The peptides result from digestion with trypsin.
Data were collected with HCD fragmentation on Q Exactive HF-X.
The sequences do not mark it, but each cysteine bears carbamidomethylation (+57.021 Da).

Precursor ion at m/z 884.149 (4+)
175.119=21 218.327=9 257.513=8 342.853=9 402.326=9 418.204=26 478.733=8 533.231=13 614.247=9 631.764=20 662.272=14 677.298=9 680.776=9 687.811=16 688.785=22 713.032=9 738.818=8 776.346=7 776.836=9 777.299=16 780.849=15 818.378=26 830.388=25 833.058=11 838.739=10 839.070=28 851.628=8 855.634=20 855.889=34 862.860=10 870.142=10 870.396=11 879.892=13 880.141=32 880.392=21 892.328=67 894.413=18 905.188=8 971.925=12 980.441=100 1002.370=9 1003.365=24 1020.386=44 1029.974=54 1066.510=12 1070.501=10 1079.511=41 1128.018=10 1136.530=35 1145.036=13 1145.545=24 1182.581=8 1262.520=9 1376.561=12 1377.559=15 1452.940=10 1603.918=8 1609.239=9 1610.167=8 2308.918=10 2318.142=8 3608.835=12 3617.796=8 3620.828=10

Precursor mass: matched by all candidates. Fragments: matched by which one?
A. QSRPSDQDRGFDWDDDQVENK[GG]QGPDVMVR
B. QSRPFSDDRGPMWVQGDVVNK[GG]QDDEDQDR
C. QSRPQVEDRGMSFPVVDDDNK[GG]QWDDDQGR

B (QSRPFSDDRGPMWVQGDVVNK[GG]QDDEDQDR). b and y ions matched in the spectrum: 2 for A, 21 for B and 2 for C.

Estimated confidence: 99%
Fragment ions: 175.119 is y1, 418.204 is y3, 533.231 is y4, 662.272 is y5, 777.299 is y6, 892.328 is y7, 1020.386 is y8, 1262.520 is y9, 631.764 is y9^2, 1376.561 is y10, 688.785 is y10^2, 818.378 is b7, 687.811 is b12^2, 780.849 is b13^2, 830.388 is b14^2, 894.413 is b15^2, 980.441 is b17^2, 1029.974 is b18^2, 1079.511 is b19^2, 1136.530 is b20^2, 838.739 is b21^3, 1002.370 is y8-H2O, 1003.365 is y8-NH3, 971.925 is b17-NH3^2, 1070.501 is b19-H2O^2, 1128.018 is b20-NH3^2, 879.892 is prec-NH3^4, 839.070 is b21^3+i, 880.141 is prec-NH3^4+i, 880.392 is prec-NH3^4+2i, 1377.559 is y10+i